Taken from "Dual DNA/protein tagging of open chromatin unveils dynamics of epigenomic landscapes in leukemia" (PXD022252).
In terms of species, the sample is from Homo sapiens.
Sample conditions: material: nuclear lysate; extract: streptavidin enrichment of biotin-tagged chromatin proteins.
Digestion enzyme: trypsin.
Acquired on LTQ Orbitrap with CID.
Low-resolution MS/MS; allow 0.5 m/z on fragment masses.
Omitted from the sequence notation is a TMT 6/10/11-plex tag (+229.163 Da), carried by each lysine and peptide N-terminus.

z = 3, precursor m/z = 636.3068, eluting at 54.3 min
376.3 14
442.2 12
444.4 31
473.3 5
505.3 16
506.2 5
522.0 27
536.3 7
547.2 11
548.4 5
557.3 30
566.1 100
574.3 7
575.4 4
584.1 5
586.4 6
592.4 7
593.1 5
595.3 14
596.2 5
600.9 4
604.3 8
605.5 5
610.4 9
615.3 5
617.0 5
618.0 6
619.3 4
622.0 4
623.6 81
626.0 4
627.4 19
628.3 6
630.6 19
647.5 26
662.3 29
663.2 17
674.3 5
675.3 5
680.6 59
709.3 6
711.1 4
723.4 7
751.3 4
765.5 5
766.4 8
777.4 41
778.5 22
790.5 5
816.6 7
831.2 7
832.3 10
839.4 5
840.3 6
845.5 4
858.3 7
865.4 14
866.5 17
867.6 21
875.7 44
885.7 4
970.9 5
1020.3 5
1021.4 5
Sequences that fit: no reliable match